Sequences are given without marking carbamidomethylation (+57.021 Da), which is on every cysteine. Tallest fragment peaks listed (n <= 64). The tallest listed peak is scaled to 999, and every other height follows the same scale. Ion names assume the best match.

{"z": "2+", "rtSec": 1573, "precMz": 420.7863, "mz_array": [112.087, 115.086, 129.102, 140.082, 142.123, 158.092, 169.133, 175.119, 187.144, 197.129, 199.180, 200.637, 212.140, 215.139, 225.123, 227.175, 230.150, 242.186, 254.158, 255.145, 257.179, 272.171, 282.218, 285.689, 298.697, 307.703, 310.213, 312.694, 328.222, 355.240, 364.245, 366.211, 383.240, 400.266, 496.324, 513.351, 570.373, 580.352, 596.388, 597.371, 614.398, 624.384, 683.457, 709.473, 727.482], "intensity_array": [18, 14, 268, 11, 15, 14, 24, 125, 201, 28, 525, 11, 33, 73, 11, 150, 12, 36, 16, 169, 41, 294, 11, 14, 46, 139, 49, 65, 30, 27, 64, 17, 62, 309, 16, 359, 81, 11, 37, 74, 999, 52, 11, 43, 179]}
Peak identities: immonium R-NH3 112.087; y1-NH3 158.092; y1 175.119; internal LT-CO 187.144; internal LT-H2O 197.129; a2 199.180; internal LT 215.139; b2 227.175; internal LK 242.186; y2-NH3 255.145; y4^2+ 257.179; y2 272.171; y5-H2O^2+ 298.697; y5^2+ 307.703; b3-H2O 310.213; b3 328.222; y6-H2O^2+ 355.240; y6^2+ 364.245; y3-NH3 383.240; y3 400.266; y4-NH3 496.324; y4 513.351; y5-H2O 596.388; y5-NH3 597.371; y5 614.398; y6-H2O 709.473; y6 727.482
First choice: LLTLKPR
Estimated probability: 0.99
Modified residues: none
Error: -1.5 ppm
Matched intensity: 86%
Backbone bonds with an ion: 6 of 6
Observed mass: 839.558 Da
Order not fixed by the main ion series: none

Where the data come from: Ions fragmented via HCD. Material: synthetic peptides.